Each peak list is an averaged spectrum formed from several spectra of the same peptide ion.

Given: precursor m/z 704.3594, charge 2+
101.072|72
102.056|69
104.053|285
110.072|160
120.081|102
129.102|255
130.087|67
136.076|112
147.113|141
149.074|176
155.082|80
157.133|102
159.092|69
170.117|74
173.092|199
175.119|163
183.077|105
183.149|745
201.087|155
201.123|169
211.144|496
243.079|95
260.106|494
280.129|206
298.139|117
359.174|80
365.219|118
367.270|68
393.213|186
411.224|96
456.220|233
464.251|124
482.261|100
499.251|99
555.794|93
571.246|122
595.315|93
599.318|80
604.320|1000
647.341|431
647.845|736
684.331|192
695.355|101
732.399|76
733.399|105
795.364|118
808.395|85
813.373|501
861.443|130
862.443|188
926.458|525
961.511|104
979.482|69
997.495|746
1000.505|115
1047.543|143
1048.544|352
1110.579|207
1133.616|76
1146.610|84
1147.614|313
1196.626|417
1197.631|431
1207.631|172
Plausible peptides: {"EAPLAIELDH[+57.0215]DK": "85%", "EAPLAIELDHD[+57.0215]K": "15%"}
PTMs: carbamidomethylation on H10
Chemical formula: C61H98N16O22
Monoisotopic mass: 1406.7042 Da
Explained intensity: 55%
Bond coverage: 9 of 11
Protein match: Large ribosomal subunit protein bL25 (rplY, P68919)
Protein positions: 35-46
Species: Escherichia coli
Ions assigned, taking the likeliest candidate: y1 (147.113), y3 (456.220), y4 (571.246), y5 (684.331), y6 (813.373), y7 (926.458), y8 (997.495), y8^2+ (499.251), y9 (1110.579), y9^2+ (555.794), y10 (1207.631), y10^2+ (604.320), b2 (201.087), b3 (298.139), b4 (411.224), b5 (482.261), y1-H2O (129.102), y1-NH3 (130.087), y6-H2O (795.364), y8-H2O (979.482), y10-H2O^2+ (595.315), b2-H2O (183.077), b3-H2O (280.129), b4-H2O (393.213), b5-H2O (464.251), a1 (102.056), a2 (173.092), precursor-H2O^2+ (695.355), internal PL-CO (183.149), internal PL (211.144), imm(H) (110.072)

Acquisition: Origin (species): Escherichia coli. How were the ions fragmented? By HCD.